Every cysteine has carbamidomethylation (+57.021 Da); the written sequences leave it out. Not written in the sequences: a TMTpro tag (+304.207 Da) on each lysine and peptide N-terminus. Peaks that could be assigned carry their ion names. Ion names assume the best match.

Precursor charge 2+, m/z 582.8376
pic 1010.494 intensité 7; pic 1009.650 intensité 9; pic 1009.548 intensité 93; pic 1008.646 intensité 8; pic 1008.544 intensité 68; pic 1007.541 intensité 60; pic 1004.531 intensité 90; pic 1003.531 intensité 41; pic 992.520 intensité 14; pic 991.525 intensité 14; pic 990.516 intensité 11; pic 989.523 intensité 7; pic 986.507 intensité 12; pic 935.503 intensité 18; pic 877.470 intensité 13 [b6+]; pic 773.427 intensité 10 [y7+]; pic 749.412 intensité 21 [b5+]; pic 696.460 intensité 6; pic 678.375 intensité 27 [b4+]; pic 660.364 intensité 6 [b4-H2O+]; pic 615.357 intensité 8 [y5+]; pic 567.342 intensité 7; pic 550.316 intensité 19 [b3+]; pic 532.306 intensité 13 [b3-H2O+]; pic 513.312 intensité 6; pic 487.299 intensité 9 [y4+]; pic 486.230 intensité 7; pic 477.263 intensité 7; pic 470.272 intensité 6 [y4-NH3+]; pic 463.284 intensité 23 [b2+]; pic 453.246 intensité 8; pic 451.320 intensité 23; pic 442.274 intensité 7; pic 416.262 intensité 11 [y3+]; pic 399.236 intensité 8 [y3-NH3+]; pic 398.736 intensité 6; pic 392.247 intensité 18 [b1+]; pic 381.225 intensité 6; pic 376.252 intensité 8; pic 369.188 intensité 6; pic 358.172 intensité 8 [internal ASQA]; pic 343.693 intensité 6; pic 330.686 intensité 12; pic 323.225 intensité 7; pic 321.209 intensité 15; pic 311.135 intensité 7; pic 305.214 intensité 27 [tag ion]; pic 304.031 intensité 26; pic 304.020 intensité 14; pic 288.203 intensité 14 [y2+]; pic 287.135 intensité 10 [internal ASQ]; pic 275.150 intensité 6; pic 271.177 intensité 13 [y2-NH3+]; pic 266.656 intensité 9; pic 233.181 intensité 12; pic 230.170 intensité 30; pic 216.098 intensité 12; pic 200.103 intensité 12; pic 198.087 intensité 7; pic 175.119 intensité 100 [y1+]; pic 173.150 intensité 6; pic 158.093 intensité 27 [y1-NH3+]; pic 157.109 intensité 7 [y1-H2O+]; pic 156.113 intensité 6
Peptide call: SASQAQLR (99%)
Modifications: only the fixed ones | Chemical formula: C42[13C]7H86N14[15N]2O16 | Calculated monoisotopic mass: 1163.6583 Da | Explained intensity: 35% | Cleavages seen: 7 of 7 | Source protein: Fumarylacetoacetase (Fah, P25093) | Protein positions: 90-97 | Protein's organism: Rattus norvegicus | Neutral mass: 1163.661 Da | Termini: one end was not made by the enzyme | Order not fixed by the main ion series: none

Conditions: In terms of species, the sample is from Rattus norvegicus. Digestion was done with trypsin. Instrument used: Q Exactive HF. Fragmentation used: HCD.